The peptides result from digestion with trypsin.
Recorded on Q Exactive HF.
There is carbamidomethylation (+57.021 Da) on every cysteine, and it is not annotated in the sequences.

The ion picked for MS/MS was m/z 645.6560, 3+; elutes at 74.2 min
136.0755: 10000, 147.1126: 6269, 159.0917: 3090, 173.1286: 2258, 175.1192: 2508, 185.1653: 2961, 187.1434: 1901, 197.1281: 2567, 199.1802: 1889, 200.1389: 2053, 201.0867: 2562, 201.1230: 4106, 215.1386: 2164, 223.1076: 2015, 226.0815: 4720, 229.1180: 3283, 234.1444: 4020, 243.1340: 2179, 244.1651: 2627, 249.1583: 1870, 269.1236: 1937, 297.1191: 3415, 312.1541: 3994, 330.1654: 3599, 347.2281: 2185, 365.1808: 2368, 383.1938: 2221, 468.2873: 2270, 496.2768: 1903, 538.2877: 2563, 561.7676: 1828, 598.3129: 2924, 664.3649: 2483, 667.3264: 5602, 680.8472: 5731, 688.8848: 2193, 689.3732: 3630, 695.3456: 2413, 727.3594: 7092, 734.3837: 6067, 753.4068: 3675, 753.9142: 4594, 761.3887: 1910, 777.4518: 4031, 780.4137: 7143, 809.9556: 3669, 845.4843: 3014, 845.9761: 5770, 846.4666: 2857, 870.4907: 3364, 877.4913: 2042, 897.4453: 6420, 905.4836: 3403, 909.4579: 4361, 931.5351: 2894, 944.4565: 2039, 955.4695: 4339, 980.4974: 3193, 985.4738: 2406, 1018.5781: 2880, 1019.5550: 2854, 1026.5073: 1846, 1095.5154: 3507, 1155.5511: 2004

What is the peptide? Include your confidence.
- KAPTAEELDAELEEYVK, 99%

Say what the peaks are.
136.0755	imm(Y)
780.4137	y6
727.3594	b7
147.1126	y1
667.3264	y5
909.4579	y7
955.4695	b9
1095.5154	y9
980.4974	y8
598.3129	b6
538.2877	y4
200.1389	b2
1155.5511	b11
1026.5073	b10

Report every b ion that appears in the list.
b2, b6, b7, b9, b10 and b11.